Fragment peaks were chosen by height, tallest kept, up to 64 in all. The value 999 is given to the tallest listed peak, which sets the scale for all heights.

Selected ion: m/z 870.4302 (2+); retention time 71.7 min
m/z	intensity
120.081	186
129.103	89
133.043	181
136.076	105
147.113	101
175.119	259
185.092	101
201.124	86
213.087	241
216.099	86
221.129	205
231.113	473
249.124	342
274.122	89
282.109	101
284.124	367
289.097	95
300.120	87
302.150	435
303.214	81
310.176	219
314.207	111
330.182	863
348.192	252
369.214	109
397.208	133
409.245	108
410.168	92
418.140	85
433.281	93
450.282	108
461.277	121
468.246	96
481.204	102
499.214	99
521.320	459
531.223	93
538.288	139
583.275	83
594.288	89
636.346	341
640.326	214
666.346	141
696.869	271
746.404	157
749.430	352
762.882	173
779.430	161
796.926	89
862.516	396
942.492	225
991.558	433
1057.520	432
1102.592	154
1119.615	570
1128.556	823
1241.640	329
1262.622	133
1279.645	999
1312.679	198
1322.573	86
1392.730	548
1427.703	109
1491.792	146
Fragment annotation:
147.113: y1
310.176: y2
409.245: y3
538.288: y4
666.346: y5
779.430: y6
942.492: y7
1057.520: y8
1128.556: y9
1241.640: y10
1312.679: y11
1427.703: y12
762.882: y13++
216.099: b3
499.214: b6
129.103: y1-H2O
410.168: b5-H2O
481.204: b6-H2O
594.288: b7-H2O
282.109: SPD-H2O internal
284.124: PDA internal
300.120: SPD internal
397.208: PDAL internal
468.246: PDALA internal
583.275: PDALAD internal
136.076: imm Y
Sequence: AGSPDALADYLQEVYK (very high, 99%)
Monoisotopic mass: 1738.8414 Da | Error: +2.6 ppm | Explained intensity: 32%
Further peaks fit a co-eluting peptide: FTVLC[Carbamidomethyl]QELLDAFKR (2+), giving y1 175.119, b2 249.124, y2 303.214, b3 348.192, y3 450.282, b4 461.277, y4 521.320, y5 636.346, y6 749.430, y7 862.516, y8 991.558, y9 1119.615, y10 1279.645, y11 1392.730, y12 1491.792

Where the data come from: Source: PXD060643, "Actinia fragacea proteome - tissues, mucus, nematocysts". This one is from Actinia fragacea. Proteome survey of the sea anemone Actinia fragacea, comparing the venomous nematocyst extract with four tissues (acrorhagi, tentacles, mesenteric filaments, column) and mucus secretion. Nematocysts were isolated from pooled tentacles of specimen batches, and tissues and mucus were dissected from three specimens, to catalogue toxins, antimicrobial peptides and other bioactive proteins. The sample: extract: SDT buffer protein extract, trypsin digest. Enzymatic digestion was performed using trypsin. Fragmentation was carried out by HCD, with Q Exactive HF as the instrument.